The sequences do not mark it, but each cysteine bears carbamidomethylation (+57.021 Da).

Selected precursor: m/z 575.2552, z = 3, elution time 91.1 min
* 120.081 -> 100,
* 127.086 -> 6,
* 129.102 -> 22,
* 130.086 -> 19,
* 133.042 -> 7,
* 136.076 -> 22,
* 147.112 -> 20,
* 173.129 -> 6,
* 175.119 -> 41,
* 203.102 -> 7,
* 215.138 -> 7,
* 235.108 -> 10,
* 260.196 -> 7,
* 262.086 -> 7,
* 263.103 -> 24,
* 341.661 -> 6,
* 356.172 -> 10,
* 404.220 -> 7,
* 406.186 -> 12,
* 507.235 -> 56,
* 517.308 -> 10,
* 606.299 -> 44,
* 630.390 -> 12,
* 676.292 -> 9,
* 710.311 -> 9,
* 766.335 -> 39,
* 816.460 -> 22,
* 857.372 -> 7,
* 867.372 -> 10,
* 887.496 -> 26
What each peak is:
* 175.119 = y1
* 406.186 = y3
* 507.235 = y4
* 606.299 = y5
* 766.335 = y6
* 867.372 = y7
* 356.172 = b3
* 710.311 = b6
* 857.372 = b7
* 676.292 = y11-17^2
* 262.086 = internal TC
* 120.081 = immonium F
* 133.042 = immonium C(cam)
ID: AFHPPCFTCVTCAR (confidence 99%)
Error: +0.5 ppm
Intensity explained: 60%
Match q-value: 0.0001
From protein: Filamin-binding LIM protein 1 (Fblim1, Q71FD7)
Order not fixed by the main ion series: A1-H3, P4-C6, C12-A13
Probable co-eluting peptide: FDAGELITQR, charge 2, m/z 575.30; its peaks: b2 263.103, y4 517.308, y5 630.390, y7 816.460, y8 887.496

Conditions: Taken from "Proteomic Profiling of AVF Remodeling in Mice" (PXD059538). The sample was taken from Mus musculus. The sample: material: inferior vena cava tissue; time: postoperative day 7. Peptides were produced with trypsin as the protease. The peptides were measured on Q Exactive HF.